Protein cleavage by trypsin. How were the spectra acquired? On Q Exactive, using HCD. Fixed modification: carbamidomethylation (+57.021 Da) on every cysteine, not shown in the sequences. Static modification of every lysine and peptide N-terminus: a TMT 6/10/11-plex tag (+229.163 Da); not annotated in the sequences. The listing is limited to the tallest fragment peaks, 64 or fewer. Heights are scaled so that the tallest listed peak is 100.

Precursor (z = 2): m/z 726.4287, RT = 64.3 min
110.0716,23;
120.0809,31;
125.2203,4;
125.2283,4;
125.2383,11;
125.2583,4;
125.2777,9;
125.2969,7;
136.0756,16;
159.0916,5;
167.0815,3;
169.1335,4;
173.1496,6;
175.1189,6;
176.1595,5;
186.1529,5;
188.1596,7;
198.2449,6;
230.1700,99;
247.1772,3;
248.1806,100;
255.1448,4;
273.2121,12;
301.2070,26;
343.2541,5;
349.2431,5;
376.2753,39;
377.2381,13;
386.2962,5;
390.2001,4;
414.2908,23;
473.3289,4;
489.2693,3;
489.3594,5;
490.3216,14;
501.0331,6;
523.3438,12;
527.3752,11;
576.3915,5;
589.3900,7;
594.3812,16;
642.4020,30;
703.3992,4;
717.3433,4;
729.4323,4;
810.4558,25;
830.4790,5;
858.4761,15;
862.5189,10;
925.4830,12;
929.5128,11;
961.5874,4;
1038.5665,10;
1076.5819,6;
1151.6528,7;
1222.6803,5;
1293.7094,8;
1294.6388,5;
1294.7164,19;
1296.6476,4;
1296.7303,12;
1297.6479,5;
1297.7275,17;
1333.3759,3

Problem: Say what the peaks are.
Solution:
y1	376.2753
y2	523.3438
y3	594.3812
y5	810.4558
y6	925.4830
y7	1038.5665
y8	1151.6528
b1	301.2070
b2	414.2908
b3	527.3752
b4	642.4020
b5	729.4323
b6	858.4761
b7	929.5128
b8	1076.5819
a1	273.2121
a2	386.2962
a6	830.4790
imm F	120.0809
cleaved tag	230.1700

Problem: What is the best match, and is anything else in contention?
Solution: ALLDSEAFK, probability 0.99
Probable co-eluting peptide: FLVGTQSLK [z=2] - y2 489.3594, b2 490.3216, y3 576.3915, b3 589.3900, y6 862.5189, y7 961.5874